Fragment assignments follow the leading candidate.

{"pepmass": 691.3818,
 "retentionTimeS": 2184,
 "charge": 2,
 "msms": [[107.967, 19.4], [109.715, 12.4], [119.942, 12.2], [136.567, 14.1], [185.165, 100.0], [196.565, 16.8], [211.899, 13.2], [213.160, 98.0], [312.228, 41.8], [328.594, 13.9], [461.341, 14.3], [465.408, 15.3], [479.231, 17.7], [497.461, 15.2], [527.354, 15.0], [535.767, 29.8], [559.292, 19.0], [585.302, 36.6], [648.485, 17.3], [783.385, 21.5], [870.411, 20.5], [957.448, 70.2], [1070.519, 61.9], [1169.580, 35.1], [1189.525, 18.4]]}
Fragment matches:
  559.292 y4
  783.385 y6
  870.411 y7
  957.448 y8
  479.231 y8++
  1070.519 y9
  535.767 y9++
  1169.580 y10
  585.302 y10++
  213.160 b2
  312.228 b3
  185.165 a2
Sequence: VIVLSSSHSYQR[Label:13C(6)]
Confidence: 99%
Modified residues: a heavy SILAC label on R12
Chemical formula: C54[13C]6H98N18O19
Precursor error: +2.4 ppm
Backbone bonds with an ion: 6 of 11
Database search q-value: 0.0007
Protein's organism: Homo sapiens
Order not shown by the fragments: V1-I2, S7-H8, S9-R12

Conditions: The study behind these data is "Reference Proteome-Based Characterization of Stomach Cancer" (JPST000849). organism=Homo sapiens. Recorded for this sample: strain: SNU-1; material: cells; health: stomach cancer; fraction: fraction 7. enzyme=trypsin. Fragmentation was carried out by HCD, with Q Exactive as the instrument.